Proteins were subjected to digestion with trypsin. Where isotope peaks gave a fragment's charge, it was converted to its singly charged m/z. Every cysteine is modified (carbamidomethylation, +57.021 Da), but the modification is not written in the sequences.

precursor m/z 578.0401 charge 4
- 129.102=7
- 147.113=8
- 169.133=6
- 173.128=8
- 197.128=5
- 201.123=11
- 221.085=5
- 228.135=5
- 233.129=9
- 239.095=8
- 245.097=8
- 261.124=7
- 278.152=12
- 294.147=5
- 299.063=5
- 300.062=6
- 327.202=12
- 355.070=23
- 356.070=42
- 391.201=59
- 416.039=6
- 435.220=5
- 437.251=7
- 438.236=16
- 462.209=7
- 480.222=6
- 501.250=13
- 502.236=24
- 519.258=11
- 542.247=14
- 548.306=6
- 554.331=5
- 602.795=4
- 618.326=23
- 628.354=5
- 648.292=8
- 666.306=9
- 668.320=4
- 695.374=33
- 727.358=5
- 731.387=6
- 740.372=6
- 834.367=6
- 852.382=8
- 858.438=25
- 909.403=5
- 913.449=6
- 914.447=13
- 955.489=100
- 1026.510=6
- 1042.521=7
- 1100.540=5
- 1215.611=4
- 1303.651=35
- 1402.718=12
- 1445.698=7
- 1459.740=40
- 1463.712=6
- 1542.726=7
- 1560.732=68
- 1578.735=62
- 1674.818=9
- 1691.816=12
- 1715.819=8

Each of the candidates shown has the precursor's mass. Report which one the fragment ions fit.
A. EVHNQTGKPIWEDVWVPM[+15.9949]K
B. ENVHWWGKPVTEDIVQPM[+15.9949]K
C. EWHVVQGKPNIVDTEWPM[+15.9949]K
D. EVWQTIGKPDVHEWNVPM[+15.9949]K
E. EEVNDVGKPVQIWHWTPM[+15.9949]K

B, peptide ENVHWWGKPVTEDIVQPM[+15.9949]K.

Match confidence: confident
Fragment matches: y1 at 147.113 | y2 at 294.147 | y3 at 391.201 | y4 at 519.258 | y5 at 618.326 | y18+++ at 727.358 | b4 at 480.222 | b5 at 666.306 | b6 at 852.382 | b7 at 909.403 | b12 at 1463.712 | b13 at 1578.735 | b14 at 1691.816 | y1-H2O at 129.102 | y3-CH4SO at 327.202 | y4-H2O at 501.250 | y4-NH3 at 502.236 | y5-CH4SO at 554.331 | b4-H2O at 462.209 | b5-H2O at 648.292 | b6-H2O at 834.367 | b10-H2O at 1215.611 | b12-H2O at 1445.698 | b13-H2O at 1560.732 | b14-NH3 at 1674.818 | internal PVTED at 542.247